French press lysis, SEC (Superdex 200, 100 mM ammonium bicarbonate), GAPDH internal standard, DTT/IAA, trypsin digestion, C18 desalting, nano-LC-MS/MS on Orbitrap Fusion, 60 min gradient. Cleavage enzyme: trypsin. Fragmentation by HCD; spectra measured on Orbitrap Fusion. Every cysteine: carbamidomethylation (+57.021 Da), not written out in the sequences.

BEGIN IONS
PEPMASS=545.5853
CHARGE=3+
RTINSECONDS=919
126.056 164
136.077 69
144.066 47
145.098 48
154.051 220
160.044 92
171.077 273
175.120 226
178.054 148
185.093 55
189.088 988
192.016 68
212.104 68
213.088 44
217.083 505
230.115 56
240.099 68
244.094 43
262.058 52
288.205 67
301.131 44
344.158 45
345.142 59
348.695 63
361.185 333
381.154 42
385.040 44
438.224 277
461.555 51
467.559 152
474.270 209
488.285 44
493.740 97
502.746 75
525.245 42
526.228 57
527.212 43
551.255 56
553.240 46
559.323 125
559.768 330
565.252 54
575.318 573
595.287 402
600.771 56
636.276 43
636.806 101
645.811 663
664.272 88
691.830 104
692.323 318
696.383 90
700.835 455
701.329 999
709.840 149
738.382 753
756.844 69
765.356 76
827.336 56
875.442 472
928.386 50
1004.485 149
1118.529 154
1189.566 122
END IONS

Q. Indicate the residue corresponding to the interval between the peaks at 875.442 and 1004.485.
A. The difference is 129.043, which corresponds to glutamate (E), residue mass 129.043.

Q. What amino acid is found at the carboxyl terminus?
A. Arginine (R).

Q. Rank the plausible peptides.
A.
#1 SEQTANEHYTIGER 99%

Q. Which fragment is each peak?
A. 175.120: y1+, 361.185: y3+, 474.270: y4+, 575.318: y5+, 738.382: y6+, 875.442: y7+, 438.224: y7++, 1004.485: y8+, 502.746: y8++, 1118.529: y9+, 559.768: y9++, 1189.566: y10+, 595.287: y10++, 645.811: y11++, 709.840: y12++, 217.083: b2+, 345.142: b3+, 344.158: y3-NH3+, 493.740: y8-H2O++, 551.255: y9-NH3++, 636.806: y11-H2O++, 700.835: y12-H2O++, 701.329: y12-NH3++, 765.356: y13-H2O++, 189.088: a2+, 212.104: internal-QT-H2O, 230.115: internal-QT, 244.094: internal-NE, 301.131: internal-HY, 381.154: internal-NEH, 136.077: Y immonium

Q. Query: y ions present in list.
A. y1, y3, y4, y5, y6, y7, y8, y9, y10, y11 and y12.